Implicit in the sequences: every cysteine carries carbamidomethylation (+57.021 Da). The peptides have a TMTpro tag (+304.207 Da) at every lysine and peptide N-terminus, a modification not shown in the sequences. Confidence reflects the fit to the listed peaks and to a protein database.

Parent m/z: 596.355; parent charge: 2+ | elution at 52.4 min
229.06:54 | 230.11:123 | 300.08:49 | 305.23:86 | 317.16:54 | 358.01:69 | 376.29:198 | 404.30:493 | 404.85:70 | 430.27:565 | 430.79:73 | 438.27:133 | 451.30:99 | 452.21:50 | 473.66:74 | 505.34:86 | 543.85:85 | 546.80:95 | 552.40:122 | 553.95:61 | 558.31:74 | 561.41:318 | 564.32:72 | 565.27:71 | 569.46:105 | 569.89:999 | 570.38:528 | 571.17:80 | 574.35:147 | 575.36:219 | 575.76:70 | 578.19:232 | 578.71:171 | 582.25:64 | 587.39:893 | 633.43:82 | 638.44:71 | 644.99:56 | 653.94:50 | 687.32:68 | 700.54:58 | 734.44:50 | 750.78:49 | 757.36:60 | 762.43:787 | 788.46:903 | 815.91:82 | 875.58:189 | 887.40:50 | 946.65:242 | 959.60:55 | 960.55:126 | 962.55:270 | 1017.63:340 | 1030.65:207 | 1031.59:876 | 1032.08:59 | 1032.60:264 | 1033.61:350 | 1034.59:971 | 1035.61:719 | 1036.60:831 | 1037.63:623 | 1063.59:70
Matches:
- VTGAELAAR	99%
Modified residues: only the fixed ones | Theoretical neutral mass: 1190.6944 Da | Cleavages seen: 7 of 8 | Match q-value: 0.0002 | Taxon: Streptomyces formicae
Interpreted peaks:
229.06: y2-NH3
317.16: y3
376.29: a1
404.30: b1
430.27: y4
505.34: b2
587.39: precursor-H2O²⁺
633.43: b4
687.32: y7
734.44: a5
762.43: b5
788.46: y8
875.58: b6
946.65: b7
1017.63: b8

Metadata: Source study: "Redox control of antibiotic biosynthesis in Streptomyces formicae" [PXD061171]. The sample material stems from Streptomyces formicae. Conditions of this sample: material: whole-cell biomass; medium: SFM agar; time: 5 days growth. Proteolysis: trypsin. Note that the data were acquired on Orbitrap Eclipse with CID fragmentation. Fragment tolerance: 0.5 m/z.